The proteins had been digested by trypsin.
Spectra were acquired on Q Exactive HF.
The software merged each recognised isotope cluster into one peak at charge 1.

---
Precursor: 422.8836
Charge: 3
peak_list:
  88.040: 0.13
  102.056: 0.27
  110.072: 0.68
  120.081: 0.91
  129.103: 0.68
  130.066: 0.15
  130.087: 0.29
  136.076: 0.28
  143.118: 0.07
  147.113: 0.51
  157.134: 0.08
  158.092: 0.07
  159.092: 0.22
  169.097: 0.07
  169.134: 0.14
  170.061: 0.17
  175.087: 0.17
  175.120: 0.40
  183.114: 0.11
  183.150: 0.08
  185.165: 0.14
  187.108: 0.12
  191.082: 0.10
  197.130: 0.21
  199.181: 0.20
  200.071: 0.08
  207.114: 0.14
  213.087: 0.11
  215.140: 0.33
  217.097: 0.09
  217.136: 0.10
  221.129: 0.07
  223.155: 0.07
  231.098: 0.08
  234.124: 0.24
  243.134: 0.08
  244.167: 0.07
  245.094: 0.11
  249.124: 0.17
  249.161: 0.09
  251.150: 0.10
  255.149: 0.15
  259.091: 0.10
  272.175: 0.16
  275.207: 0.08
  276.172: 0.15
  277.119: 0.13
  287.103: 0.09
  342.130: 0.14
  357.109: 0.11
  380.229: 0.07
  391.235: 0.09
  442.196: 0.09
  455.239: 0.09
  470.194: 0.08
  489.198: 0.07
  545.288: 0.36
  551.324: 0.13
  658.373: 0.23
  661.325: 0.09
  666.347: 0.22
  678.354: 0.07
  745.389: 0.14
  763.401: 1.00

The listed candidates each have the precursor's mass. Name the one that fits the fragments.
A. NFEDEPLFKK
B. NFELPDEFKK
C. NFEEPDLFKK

B fits best.

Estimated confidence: 0.99
Ion assignments: {"y1": 147.11, "y2": 275.21, "y4": 551.32, "y5": 666.35, "y6": 763.40, "y1-18": 129.10, "y1-17": 130.09, "y6-18": 745.39, "b2-17": 245.09, "a2": 234.12, "internal-PDE": 342.13, "internal-PDEF": 489.20, "imm D": 88.04, "imm E": 102.06, "imm F": 120.08}